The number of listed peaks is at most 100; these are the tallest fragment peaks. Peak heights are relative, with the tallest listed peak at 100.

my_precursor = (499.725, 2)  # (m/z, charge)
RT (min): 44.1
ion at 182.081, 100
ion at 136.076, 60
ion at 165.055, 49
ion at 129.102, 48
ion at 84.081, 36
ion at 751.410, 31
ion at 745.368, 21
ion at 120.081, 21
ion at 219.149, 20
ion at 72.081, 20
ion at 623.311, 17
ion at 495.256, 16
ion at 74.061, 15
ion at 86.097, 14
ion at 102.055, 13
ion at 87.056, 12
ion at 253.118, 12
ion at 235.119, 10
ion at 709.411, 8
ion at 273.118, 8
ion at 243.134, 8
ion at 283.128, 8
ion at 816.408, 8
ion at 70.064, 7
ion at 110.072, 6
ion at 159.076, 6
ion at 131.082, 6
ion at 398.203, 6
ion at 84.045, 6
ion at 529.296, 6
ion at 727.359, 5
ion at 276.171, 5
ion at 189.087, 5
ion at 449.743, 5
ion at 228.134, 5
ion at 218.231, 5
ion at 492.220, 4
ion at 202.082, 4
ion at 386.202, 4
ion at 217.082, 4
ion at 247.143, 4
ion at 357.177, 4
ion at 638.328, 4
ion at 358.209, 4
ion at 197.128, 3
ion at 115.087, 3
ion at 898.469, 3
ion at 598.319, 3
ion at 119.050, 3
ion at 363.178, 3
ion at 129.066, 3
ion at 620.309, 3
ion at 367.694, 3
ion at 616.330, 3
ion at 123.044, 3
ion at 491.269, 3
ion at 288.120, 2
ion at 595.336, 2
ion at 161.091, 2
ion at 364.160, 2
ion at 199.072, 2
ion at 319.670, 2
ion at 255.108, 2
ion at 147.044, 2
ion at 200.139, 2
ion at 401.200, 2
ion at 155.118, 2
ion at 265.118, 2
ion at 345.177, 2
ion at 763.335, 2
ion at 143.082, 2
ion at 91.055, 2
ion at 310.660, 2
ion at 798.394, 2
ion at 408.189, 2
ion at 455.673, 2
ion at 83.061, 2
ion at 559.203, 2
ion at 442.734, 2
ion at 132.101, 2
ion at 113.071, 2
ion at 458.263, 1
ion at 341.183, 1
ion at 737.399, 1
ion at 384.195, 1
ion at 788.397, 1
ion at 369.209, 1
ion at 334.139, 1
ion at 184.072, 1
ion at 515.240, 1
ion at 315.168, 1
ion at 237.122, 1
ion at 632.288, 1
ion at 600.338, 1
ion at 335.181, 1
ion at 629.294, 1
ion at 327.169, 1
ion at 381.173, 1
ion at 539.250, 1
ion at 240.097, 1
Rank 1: ASNLENSTY (almost certain, 99%)
Bonds covered: 7 of 8 | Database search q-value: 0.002 | Taxon: Homo sapiens
Assignments: immonium T 74.06, immonium E-H2O 84.05, immonium L/I 86.10, immonium N 87.06, immonium E 102.06, a2 131.08, immonium Y 136.08, b2 159.08, y1 182.08, b3-H2O 255.11, y2-H2O 265.12, b3 273.12, y2 283.13, internal SNL 315.17, internal NLE 357.18, a4 358.21, b4 386.20, b5 515.24, b6 629.29

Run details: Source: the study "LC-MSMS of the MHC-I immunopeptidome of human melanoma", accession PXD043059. The sample is from Homo sapiens. These are peptides measured without any protease digest. Tandem mass spectra were obtained on orbitrap.